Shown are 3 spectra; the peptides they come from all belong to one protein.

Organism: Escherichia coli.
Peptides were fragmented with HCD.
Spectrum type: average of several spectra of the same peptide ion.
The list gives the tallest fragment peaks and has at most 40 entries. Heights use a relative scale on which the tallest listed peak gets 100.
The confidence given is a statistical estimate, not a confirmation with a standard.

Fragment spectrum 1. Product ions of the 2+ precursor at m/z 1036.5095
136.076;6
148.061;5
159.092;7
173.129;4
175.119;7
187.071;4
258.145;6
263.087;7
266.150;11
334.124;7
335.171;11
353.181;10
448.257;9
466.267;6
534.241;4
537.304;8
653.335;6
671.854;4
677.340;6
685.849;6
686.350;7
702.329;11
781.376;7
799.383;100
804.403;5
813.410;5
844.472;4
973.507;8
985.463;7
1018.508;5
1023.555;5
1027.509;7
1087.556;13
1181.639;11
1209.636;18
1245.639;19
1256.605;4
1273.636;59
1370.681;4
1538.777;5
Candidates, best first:
1. GLSLGM(+15.99)RLENWPPASIADE: 99%
Peak assignments: {"148.061": "y1", "263.087": "y2", "334.124": "y3", "534.241": "y5", "702.329": "y7", "799.383": "y8", "985.463": "y9", "258.145": "b3", "844.472": "b8", "973.507": "b9", "1087.556": "b10", "1273.636": "b11", "1370.681": "b12", "685.849": "b12^2", "1538.777": "b14", "813.410": "b15^2", "781.376": "y8-H2O", "1023.555": "b10-CH4SO", "1209.636": "b11-CH4SO", "1256.605": "b11-NH3", "677.340": "b12-NH3^2", "804.403": "b15-H2O^2", "1245.639": "a11", "1027.509": "parent-H2O^2", "187.071": "AD internal", "266.150": "PPA internal", "353.181": "PPAS internal", "466.267": "PPASI internal", "537.304": "PPASIA internal", "159.092": "Imm-W", "686.350": "b12^2+i"}

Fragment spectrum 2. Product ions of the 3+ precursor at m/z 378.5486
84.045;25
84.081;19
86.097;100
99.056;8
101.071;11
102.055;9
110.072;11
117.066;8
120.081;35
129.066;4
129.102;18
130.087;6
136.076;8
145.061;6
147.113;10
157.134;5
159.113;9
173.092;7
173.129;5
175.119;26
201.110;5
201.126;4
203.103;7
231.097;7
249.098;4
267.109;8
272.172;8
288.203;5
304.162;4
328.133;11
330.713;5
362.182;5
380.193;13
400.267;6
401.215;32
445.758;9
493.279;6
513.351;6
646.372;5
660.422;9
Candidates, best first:
1. GSVTEFLKPR: 99%
Peak assignments: {"175.119": "y1", "272.172": "y2", "400.267": "y3", "513.351": "y4", "660.422": "y5", "330.713": "y5^2", "445.758": "y7^2", "145.061": "b2", "117.066": "a2", "173.129": "VT-CO internal", "201.126": "VT internal", "203.103": "TE-CO internal", "231.097": "TE internal", "84.045": "Imm-E-H2O", "84.081": "Imm-K-NH3", "86.097": "Imm-L/I", "102.055": "Imm-E", "120.081": "Imm-F"}

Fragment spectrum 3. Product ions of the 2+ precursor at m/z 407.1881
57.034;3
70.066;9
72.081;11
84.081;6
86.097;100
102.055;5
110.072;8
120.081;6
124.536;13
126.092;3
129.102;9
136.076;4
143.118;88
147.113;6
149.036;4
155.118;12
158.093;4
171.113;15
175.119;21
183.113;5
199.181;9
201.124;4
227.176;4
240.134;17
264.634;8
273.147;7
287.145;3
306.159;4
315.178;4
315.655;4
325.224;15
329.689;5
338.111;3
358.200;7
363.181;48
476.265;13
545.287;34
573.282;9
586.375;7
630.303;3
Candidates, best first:
1. GLS(+79.97)LGMR: 99%
Peak assignments: {"175.119": "y1", "306.159": "y2", "363.181": "y3", "476.265": "y4", "171.113": "b2", "338.111": "b3", "158.093": "y1-NH3", "545.287": "y5-H3PO4", "273.147": "y5-H3PO4^2", "329.689": "y6-H3PO4^2", "240.134": "b3-H3PO4", "143.118": "a2", "358.200": "parent-H3PO4^2", "86.097": "Imm-L/I"}

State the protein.
DNA-directed RNA polymerase subunit alpha (rpoA, P0A7Z4).

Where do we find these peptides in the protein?
GSVTEFLKPR (3-12), GLSLGMR (311-317), GLSLGMRLENWPPASIADE (311-329).

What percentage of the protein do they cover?
Coverage = 29/329 residues = 9%.